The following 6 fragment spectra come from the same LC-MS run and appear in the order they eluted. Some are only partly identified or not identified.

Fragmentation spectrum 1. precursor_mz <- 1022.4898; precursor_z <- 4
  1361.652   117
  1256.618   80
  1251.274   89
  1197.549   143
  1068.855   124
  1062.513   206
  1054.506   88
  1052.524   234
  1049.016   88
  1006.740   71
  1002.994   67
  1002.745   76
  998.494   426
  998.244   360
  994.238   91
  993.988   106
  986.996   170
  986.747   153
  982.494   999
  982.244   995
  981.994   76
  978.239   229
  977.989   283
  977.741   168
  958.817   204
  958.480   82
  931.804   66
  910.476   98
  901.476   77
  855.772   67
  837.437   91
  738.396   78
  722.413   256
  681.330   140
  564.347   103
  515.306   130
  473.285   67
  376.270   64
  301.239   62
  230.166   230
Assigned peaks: 376.27 = y1, 564.35 = y3, 722.41 = y5, 837.44 = y6, 1052.52 = y8, 1361.65 = y11, 681.33 = y11++, 515.31 = b2, 738.40 = b5-H3PO4, 1197.55 = b10-H3PO4, 1062.51 = b18-H3PO4++, 230.17 = intact tag
Proposed peptides: {"[TMT6plex]-ERPGS[Phospho]TGEGDLVSLRENDM[Oxidation]K[TMT6plex]PPDNTDSASTK[TMT6plex]": 0.55, "[TMT6plex]-ERPGSTGEGDLVS[Phospho]LRENDM[Oxidation]K[TMT6plex]PPDNTDSASTK[TMT6plex]": 0.20, "[TMT6plex]-ERPGST[Phospho]GEGDLVSLRENDM[Oxidation]K[TMT6plex]PPDNTDSASTK[TMT6plex]": 0.10, "anything else": 0.15}

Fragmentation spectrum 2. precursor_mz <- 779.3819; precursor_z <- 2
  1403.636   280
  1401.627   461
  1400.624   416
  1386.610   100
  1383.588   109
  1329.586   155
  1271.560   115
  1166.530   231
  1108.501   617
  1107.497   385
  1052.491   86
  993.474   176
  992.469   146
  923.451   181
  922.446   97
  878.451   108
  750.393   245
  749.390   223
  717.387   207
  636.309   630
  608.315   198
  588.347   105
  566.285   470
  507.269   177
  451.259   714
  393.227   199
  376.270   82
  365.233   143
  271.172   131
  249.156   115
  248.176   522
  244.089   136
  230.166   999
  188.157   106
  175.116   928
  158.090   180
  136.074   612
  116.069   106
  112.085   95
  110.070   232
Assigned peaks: 175.12 = y1, 451.26 = y3, 566.29 = y4, 922.45 = y7, 393.23 = b1, 507.27 = b2, 636.31 = b3, 749.39 = b4, 992.47 = b6, 1107.50 = b7, 158.09 = y1-NH3, 271.17 = y2-NH3, 365.23 = a1, 608.32 = a3, 244.09 = int NE, 112.09 = immonium R-NH3, 136.07 = immonium Y, 230.17 = intact tag, 993.47 = b6 isotope
Proposed peptides: {"[TMT6plex]-YNEIQN[Deamidated]DYLR": 0.98}
Formula: C66[13C]4H105N16[15N]O23; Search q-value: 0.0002; Order not shown by the fragments: Q5-N6, Y8-L9

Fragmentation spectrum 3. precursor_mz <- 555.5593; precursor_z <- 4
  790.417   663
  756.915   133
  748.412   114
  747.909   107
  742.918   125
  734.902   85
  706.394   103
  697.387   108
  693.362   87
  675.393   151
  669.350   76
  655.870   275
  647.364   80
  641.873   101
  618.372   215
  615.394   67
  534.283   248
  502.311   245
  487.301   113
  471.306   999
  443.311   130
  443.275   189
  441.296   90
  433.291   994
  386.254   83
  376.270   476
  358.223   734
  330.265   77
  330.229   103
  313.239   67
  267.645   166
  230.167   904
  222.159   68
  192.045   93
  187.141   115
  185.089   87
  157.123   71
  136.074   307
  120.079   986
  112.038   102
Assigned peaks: 376.27 = y1, 433.29 = y2, 358.22 = b1, 471.31 = b2, 618.37 = b3, 675.39 = b4, 790.42 = b5, 655.87 = b7++, 706.39 = b8++, 756.92 = b9++, 697.39 = b8-H2O++, 747.91 = b9-H2O++, 330.23 = a1, 443.31 = a2, 693.36 = int GDYK[TMT6plex], 120.08 = immonium F, 136.07 = immonium Y, 230.17 = intact tag, 748.41 = b9-H2O++ isotope
Proposed peptides: {"[TMT6plex]-QIFGDYK[TMT6plex]TTIC[Carbamidomethyl]GK[TMT6plex] via the M+1 peak": 0.99}
Formula: C92[13C]12H167N20[15N]3O27S; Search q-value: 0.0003; Order not shown by the fragments: Y6-K7, I10-C11

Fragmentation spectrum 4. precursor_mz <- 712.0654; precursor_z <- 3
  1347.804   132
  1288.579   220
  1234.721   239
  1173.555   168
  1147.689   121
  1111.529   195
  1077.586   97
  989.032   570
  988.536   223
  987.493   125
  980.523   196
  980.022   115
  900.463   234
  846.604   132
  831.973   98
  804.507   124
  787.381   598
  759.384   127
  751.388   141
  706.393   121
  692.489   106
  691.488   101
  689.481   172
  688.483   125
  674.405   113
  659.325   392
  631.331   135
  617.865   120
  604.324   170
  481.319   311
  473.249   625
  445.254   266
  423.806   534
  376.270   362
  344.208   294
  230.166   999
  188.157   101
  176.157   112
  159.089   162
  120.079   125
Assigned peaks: 376.27 = y1, 846.60 = y3, 423.81 = y3++, 481.32 = y4++, 1147.69 = y6, 1234.72 = y7, 617.87 = y7++, 1347.80 = y8, 674.41 = y8++, 344.21 = b1, 473.25 = b2, 659.33 = b3, 787.38 = b4, 900.46 = b5, 987.49 = b6, 1173.56 = b8, 1288.58 = b9, 445.25 = a2, 631.33 = a3, 759.38 = a4, 706.39 = precursor-NH3+++, 159.09 = immonium W, 230.17 = intact tag
Proposed peptides: {"[TMT6plex]-NQ[Deamidated]WQLSADDLK[TMT6plex]K[TMT6plex]": 0.90, "[TMT6plex]-N[Deamidated]QWQLSADDLK[TMT6plex]K[TMT6plex]": 0.05}
Formula: C87[13C]12H159N20[15N]3O28; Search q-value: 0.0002; Order not shown by the fragments: A7-D8, L10-K11

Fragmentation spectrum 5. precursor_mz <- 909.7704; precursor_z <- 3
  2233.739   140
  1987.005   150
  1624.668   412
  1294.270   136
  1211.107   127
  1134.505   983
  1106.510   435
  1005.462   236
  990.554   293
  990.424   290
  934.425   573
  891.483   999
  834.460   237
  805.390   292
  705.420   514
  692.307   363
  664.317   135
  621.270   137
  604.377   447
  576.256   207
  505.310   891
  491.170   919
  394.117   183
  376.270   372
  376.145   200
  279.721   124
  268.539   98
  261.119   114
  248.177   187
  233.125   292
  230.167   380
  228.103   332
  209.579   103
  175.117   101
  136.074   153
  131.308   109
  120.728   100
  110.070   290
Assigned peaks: 376.27 = y1, 505.31 = y2, 604.38 = y3, 705.42 = y4, 834.46 = y5, 891.48 = y6, 990.55 = y7, 621.27 = b5, 692.31 = b6, 805.39 = b7, 934.43 = b8, 1005.46 = b9, 1134.51 = b10, 1624.67 = b14, 664.32 = a6, 1106.51 = a10, 233.13 = int PY-CO, 261.12 = int PY, 376.15 = int PYD, 394.12 = int YDD, 491.17 = int PYDD, 136.07 = immonium Y, 230.17 = intact tag
Proposed peptides: {"RDFMAALEAEPYDDIVGETVEK[TMT6plex]": 0.90}
Formula: C117[13C]4H188N27[15N]O41S; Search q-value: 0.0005; Order not shown by the fragments: R1-A5, P11-D14

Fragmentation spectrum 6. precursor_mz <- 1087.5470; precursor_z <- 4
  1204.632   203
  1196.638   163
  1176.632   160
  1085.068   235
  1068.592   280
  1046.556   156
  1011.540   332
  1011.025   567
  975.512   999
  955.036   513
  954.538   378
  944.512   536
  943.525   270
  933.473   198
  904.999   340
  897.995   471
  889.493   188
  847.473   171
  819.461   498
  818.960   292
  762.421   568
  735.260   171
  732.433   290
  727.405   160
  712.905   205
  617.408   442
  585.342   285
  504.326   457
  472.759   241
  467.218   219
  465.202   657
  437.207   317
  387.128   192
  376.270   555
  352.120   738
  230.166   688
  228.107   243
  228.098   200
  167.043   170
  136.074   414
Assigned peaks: 376.27 = y1, 504.33 = y2, 617.41 = y3, 732.43 = y4, 944.51 = y6, 472.76 = y6++, 585.34 = b7++, 762.42 = b10++, 818.96 = b11++, 898.00 = b13++, 954.54 = b14++, 1068.59 = b16++, 136.07 = immonium Y, 230.17 = intact tag, 819.46 = b11++ isotope, 955.04 = b14++ isotope
Proposed peptides: {"[TMT6plex]-LGPGEEK[TMT6plex]PWAIGTLLDTNGLYDEDVC[Carbamidomethyl]TPDN[Deamidated]LQK[TMT6plex]": 0.85, "anything else": 0.15}
Formula: C184[13C]12H307N42[15N]3O63S; Order not shown by the fragments: L1-K7, P8-A10, G12-T13, L15-D16, T17-T27, P28-D29

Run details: Organism(s): Mus musculus. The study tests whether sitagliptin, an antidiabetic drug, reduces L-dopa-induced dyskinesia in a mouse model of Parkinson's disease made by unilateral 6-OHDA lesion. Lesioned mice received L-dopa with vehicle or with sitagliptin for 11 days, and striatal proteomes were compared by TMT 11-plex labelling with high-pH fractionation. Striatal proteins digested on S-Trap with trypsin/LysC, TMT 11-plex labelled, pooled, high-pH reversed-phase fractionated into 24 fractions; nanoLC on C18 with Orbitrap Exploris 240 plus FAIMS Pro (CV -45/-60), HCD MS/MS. The sample: run type: fraction series; material: striatum; mixed conditions: vehicle + L-dopa and sitagliptin + L-dopa; fraction: fraction 01. Proteolytic enzyme: trypsin. The peptide ions were fragmented by HCD; the mass spectrometer was Orbitrap Exploris 240.